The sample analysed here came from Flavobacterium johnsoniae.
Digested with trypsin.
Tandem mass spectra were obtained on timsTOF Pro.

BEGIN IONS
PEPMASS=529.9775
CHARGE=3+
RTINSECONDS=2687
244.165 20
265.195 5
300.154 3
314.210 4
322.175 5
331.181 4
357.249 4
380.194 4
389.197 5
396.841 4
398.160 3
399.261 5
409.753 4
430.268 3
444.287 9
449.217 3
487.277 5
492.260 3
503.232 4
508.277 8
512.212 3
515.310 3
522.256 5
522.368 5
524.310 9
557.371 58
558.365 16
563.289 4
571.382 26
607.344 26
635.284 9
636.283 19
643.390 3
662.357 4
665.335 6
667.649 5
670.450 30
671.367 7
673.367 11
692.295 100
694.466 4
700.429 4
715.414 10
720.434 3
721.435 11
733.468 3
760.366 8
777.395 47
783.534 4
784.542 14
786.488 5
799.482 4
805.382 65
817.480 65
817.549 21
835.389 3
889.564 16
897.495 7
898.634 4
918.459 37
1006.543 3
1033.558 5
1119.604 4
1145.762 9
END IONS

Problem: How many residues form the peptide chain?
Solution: 14 residues in total.

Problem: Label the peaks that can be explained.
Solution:
m/z 244.165: y2 +PK
m/z 357.249: y3 +I
m/z 444.287: y4 +S
m/z 557.371: y5 +L
m/z 670.450: y6 +L
m/z 783.534: y7 +L
m/z 635.284: b5
m/z 692.295: b6 +G
m/z 805.382: b7 +I
m/z 918.459: b8 +L
m/z 503.232: b4-NH3
m/z 607.344: b11-H2O^2+
m/z 314.210: internal LLS
m/z 449.217: internal RYE

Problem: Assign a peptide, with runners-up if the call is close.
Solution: ARYEN[Deamidated]GILLLSIPK
Assignment confidence: very likely, 95%
Also possible: none

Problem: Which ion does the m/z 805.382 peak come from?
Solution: m/z 805.382 is due to b7, that is, the first 7 residues (ARYENGI), charge 1+.

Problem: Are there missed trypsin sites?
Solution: 1: after R2.

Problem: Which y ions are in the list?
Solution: y2, y3, y4, y5, y6 and y7.